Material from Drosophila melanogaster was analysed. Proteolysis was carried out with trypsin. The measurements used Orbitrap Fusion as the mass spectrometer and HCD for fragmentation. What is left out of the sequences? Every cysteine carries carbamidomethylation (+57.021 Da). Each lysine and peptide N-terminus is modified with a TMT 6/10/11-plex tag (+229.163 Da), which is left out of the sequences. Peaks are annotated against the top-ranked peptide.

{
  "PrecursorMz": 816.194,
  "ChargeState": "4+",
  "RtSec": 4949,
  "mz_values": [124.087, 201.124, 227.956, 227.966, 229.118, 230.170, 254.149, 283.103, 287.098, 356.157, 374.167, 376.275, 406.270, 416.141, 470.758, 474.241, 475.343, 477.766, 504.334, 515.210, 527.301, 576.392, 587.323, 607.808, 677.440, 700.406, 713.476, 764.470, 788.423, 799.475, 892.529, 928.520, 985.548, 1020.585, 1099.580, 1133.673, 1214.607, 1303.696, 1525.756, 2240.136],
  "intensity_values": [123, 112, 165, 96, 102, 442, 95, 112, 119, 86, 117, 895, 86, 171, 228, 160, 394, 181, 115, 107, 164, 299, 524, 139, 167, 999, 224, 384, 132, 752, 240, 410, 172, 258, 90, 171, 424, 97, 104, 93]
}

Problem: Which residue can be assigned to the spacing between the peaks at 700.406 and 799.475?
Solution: The step is 99.069; valine (V) has residue mass 99.068 and matches it.

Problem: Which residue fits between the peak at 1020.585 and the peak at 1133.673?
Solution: Peak-to-peak difference 113.088; matches leucine or isoleucine (L/I), residue mass 113.084.

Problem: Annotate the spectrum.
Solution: 201.12 is int TV; 229.12 is int VE; 230.17 is intact tag; 287.10 is int GND; 376.28 is y1; 416.14 is int EGND; 474.24 is b2; 475.34 is y2; 576.39 is y3; 587.32 is b3; 677.44 is y4; 700.41 is b4; 764.47 is y5; 799.48 is b5; 892.53 is y6; 928.52 is b6; 985.55 is b7; 1020.59 is y7; 1099.58 is b8; 1133.67 is y8; 1214.61 is b9; 1525.76 is b12-H2O

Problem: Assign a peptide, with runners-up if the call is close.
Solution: DELIVEGNDIESVSGSAALIQQSTTVK
Confidence: 99%